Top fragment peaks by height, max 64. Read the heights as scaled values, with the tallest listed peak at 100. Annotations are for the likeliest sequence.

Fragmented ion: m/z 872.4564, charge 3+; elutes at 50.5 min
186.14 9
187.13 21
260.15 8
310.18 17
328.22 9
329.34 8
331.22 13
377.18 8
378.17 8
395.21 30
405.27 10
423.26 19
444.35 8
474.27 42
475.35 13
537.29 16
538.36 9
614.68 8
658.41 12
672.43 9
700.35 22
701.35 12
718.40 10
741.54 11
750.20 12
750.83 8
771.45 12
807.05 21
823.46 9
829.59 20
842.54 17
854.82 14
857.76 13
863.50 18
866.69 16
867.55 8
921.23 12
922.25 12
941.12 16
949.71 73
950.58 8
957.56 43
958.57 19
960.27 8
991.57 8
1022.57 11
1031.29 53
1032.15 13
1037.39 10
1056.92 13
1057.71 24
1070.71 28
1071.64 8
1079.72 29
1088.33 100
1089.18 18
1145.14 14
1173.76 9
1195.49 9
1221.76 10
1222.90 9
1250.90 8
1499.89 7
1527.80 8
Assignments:
260.15,y2+
310.18,b3-H2O+
328.22,b3+
331.22,y3+
423.26,b4-H2O+
444.35,y4+
537.29,b5-H2O+
658.41,y6+
700.35,b6-H2O+ or b13-H2O++
718.40,b6+
750.20,y14++
771.45,y7+
807.05,y15++
842.54,y8+
863.50,y16++
866.69,prec-H2O+++
921.23,y17++
949.71,y18++
957.56,y9+
958.57,y9+ isotope
1031.29,y19++
1037.39,b19++
1070.71,y10+
1071.64,y10+ isotope
1088.33,y20++
1195.49,y22++
1527.80,b14-H2O+
Leading candidate: EPTINYGDINKDGQIDALDVIALK - 99%
Mods: none
Elemental formula: C115H187N29O40
Precursor mass error: -0.6 ppm
Cleavages seen: 18 of 23
Source protein: cellulase (Ccel_2337, B8I5D7)
Position in protein: 471-494
Species: Ruminiclostridium cellulolyticum
Neutral mass: 2614.347 Da

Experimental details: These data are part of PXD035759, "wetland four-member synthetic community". Recorded for this sample: organism: Ruminiclostridium cellulolyticum + Desulfovibrio vulgaris + Methanospirillum hungatei + Methanosaeta concilii; strain: H10 + Hildenborough + JF-1 + GP6; material: cells (quad-culture cell pellet); medium: modified VM medium with 10 g/L cellulose. The peptides come from proteins digested with trypsin. The measurements used LTQ Orbitrap Elite as the mass spectrometer and HCD for fragmentation. Fragments were measured at unit resolution, so match them within 0.5 m/z.